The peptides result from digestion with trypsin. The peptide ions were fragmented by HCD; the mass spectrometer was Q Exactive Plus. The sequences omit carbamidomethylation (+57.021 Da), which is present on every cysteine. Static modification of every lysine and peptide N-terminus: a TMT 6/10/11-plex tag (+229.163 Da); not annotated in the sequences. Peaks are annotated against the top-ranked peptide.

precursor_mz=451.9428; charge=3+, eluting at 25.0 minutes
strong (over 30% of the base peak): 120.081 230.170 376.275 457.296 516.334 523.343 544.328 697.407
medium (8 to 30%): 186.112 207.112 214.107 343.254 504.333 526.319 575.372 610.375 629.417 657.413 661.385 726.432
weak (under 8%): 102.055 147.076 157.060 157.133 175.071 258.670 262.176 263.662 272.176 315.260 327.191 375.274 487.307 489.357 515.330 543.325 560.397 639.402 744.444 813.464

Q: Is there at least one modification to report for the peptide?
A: No reportable modification.

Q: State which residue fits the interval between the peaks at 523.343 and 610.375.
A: Delta = 87.032; match: serine (S) (residue mass 87.032).

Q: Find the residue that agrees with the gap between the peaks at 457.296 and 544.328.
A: A residue mass of 87.032, that of serine (S), matches the observed gap of 87.032.

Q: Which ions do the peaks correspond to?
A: [(120.081, "immonium F"), (147.076, "internal SS-CO"), (157.060, "internal SS-H2O"), (175.071, "internal SS"), (230.170, "intact tag"), (262.176, "y2²⁺"), (315.260, "a1"), (343.254, "b1"), (376.275, "y1"), (457.296, "b2"), (516.334, "a3"), (523.343, "y2"), (526.319, "b3-H2O"), (544.328, "b3"), (610.375, "y3"), (629.417, "a4"), (639.402, "b4-H2O"), (657.413, "b4"), (697.407, "y4"), (726.432, "b5-H2O"), (744.444, "b5"), (813.464, "b6-H2O")]

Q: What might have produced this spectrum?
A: {"INSLSSFK": "secure"}

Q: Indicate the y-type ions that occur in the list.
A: y1, y2, y3 and y4.